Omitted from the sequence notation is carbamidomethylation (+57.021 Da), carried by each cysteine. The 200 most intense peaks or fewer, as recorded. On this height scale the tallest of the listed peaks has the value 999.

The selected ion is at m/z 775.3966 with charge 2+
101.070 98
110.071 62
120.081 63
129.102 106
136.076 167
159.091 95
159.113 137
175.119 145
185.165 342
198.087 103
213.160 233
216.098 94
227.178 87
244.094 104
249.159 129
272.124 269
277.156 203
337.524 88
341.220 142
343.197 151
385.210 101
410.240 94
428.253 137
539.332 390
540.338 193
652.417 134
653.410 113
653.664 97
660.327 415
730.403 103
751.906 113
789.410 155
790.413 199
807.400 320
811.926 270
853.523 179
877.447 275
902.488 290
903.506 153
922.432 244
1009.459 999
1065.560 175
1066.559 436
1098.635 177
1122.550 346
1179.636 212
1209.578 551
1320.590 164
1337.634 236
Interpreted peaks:
101.070 Imm-Q
120.081 Imm-F
175.119 y1
185.165 a2
198.087 internal QS-H2O
213.160 b2
216.098 internal QS
341.220 b3
410.240 b4-H2O
428.253 b4
660.327 y6
807.400 y7
922.432 y8
1009.459 y9
1122.550 y10
1209.578 y11
1337.634 y12
Rank 1: LVQSLSDFAETSPR
P(correct): 99%
Close rivals: none
Modified residues: none | Theoretical neutral mass: 1548.7784 Da | Mass error: +0.2 ppm | Matched intensity: 45% | Backbone bonds with an ion: 8 of 13 | Source protein: Transmembrane protein (TGME49_244550, S8GPS4) | Precursor neutral mass: 1548.779 Da | Residues the ladder does not order: L1-V2, A9-P13

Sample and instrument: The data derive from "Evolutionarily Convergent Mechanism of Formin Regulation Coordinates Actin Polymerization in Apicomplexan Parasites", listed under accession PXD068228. This one is from Toxoplasma gondii ME49. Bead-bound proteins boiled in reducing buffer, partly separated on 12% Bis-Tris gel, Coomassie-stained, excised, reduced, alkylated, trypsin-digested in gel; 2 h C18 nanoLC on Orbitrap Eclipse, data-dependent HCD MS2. Conditions of this sample: strain: ME49; extract: in-gel tryptic digest. The peptides come from proteins digested with trypsin. The peptides were measured on Orbitrap Eclipse.